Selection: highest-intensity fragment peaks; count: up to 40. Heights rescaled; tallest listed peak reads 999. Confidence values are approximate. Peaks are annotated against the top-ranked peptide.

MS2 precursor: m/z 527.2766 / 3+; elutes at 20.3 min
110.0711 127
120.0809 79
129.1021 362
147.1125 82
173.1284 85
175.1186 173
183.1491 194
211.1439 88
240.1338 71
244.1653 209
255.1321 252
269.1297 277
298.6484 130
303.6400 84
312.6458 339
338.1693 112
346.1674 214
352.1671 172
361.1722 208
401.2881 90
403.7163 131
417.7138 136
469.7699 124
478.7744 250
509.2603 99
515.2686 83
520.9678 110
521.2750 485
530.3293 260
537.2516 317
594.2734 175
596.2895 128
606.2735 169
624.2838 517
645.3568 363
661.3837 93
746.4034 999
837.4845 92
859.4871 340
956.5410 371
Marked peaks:
m/z 175.12: y1 +R
m/z 401.29: y3 +LI
m/z 530.33: y4 +E
m/z 645.36: y5 +D
m/z 746.40: y6 +T
m/z 859.49: y7 +L
m/z 956.54: y8 +P
m/z 478.77: y8(2+)
m/z 537.25: b4
m/z 269.13: b4(2+)
m/z 624.28: b5 +S
m/z 312.65: b5(2+)
m/z 361.17: b6(2+) +P
m/z 417.71: b7(2+) +L
m/z 469.77: y8-H2O(2+)
m/z 606.27: b5-H2O
m/z 303.64: b5-H2O(2+)
m/z 352.17: b6-H2O(2+)
m/z 509.26: a4
m/z 596.29: a5
m/z 521.28: parent-H2O(3+)
m/z 183.15: internal PL-CO
m/z 211.14: internal PL
m/z 110.07: immonium H
Proposed peptides:
- NREHSPLTDELIR: 0.99
Mods: none
Molecular formula: C66H110N22O23
Intensity explained: 73%
Bond coverage: 8 of 12
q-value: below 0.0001
Protein: Formate acetyltransferase (Amuc_1543, B2ULH7)
Location: 209-221
Taxon: Akkermansia muciniphila
Measured neutral mass: 1578.808 Da

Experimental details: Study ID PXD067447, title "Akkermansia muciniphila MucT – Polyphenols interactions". The material is from Akkermansia muciniphila ATCC BAA-835. Conditions of this sample: strain: MucT (ATCC BAA-835); material: cells; medium: basal medium; treatment: vehicle control; time: 21 h. Cleaved with trypsin. Run on Orbitrap Exploris 480, fragmented with HCD.